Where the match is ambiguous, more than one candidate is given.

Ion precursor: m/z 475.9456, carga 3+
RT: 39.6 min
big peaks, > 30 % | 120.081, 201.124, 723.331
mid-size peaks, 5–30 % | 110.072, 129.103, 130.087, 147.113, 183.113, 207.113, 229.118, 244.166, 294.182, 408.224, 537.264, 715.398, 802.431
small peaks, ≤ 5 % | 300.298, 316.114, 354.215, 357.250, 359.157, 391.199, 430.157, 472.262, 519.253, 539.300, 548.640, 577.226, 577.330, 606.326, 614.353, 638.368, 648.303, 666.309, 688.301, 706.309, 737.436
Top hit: KQIISHLFSQPK (0.90)
PTMs: none; Formula: C66H108N18O17; Error: +0.7 ppm; Matched intensity: 31%; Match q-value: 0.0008; Source protein: Nuclear pore complex protein Nup160 (Nup160, Q9Z0W3); Location: 799-810; Species: Mus musculus; Stretches of unproven order: K1-H6, F8-Q10
Annotation: 147.113 is y1, 244.166 is y2, 606.326 is y5, 354.215 is b6++, 129.103 is y1-H2O, 130.087 is y1-NH3, 120.081 is b2-H2O++, 110.072 is H immonium

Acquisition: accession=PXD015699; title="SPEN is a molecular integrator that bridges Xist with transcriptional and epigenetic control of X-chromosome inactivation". Species: Mus musculus. The sample: material: nuclear extract; extract: GFP-trap immunoprecipitate. Protease: trypsin. Spectra were acquired by HCD fragmentation; the instrument was Q Exactive HF-X.